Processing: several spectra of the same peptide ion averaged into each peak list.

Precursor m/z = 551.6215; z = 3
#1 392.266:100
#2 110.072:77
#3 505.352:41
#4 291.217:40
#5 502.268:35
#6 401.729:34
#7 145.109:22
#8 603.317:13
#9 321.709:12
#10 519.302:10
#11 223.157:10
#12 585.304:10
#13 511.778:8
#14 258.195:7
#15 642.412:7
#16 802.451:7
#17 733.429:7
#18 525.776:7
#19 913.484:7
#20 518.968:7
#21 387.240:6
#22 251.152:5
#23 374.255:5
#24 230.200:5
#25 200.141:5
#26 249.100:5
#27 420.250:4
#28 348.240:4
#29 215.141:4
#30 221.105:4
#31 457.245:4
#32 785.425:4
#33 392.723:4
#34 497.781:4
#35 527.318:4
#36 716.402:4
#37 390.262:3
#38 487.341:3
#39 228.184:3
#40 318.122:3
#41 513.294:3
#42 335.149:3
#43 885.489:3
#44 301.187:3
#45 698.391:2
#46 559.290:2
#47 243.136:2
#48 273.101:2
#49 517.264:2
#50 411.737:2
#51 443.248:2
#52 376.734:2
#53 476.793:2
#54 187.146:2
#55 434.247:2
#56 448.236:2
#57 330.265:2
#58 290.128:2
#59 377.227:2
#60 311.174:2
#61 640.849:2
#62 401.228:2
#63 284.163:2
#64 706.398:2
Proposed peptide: [+144.1021]-LEDTLS[+79.9663]QHITK[+144.1021] (99%)
Elemental formula: C63[13C]6H118N17[15N]2O25P; Theoretical neutral mass: 1651.8426 Da; Bonds covered: 9 of 10; Source protein: Zinc transporter ZIP1 (ZIP1, C6KST8); Protein positions: 131-141; Organism: Plasmodium falciparum
Identified fragments: {"y1": 291.217, "y2": 392.266, "y3": 505.352, "y4": 642.412, "y4 2+": 321.709, "b1": 258.195, "b2": 387.240, "b3": 502.268, "b4": 603.317, "b5": 716.402, "y2-H2O": 374.255, "y3-H2O": 487.341, "y5-H2O 2+": 376.734, "y5-NH3 2+": 377.227, "y6-H3PO4 2+": 420.250, "y7-H3PO4 2+": 476.793, "y7-NH3 2+": 517.264, "y8-H3PO4 2+": 527.318, "b4-H2O": 585.304, "b5-H2O": 698.391, "b6-H3PO4": 785.425, "b7-H3PO4": 913.484, "a1": 230.200, "precursor-H3PO4 3+": 518.968, "internal TL-CO": 187.146, "internal TL": 215.141, "internal HI-CO": 223.157, "internal HI": 251.152, "imm H": 110.072, "cleaved tag": 145.109, "precursor-H3PO4 3+ 13C": 519.302}

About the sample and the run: This sample is of Plasmodium falciparum origin. Fragmentation | HCD.